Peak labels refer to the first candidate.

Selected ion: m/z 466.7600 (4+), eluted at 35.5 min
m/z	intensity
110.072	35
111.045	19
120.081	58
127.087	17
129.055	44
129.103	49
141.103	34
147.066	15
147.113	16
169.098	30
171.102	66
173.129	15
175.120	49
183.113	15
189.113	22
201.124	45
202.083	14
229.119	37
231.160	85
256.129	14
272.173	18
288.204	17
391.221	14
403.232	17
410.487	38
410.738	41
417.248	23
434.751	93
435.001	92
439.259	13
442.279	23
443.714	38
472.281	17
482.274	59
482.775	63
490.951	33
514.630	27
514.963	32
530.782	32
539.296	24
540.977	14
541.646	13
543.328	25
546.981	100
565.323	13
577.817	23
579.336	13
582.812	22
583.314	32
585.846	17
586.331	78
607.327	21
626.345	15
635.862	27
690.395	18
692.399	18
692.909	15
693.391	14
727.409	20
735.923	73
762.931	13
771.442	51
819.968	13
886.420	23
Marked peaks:
mz,ion
175.120,y1
256.129,PAS internal
391.221,y9+++
410.487,y14++++
410.738,y14++++ 13C
434.751,y15++++
435.001,y15++++ 13C
490.951,y12+++
514.630,y13+++
514.963,y13+++ 13C
546.981,y14+++
577.817,y9-NH3++
579.336,y15+++
586.331,y9++
626.345,PLMRQ internal
635.862,y10++
692.399,y11++
693.391,b8
727.409,y12-NH3++
735.923,y12++
762.931,y13-NH3++
771.442,y13++
819.968,y14++
Interpretation: AGPPASIVPLMRQNRTR
Conf.: 90%
Alternative assignments: none
Elemental formula: C79H138N28O22S | Monoisotopic mass: 1863.0261 Da | Mass error: -8.2 ppm | Stretches of unproven order: A1-G2, P9-T16

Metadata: The sample derives from Homo sapiens. Digestion was done with trypsin. The technique used to fragment the peptides was HCD.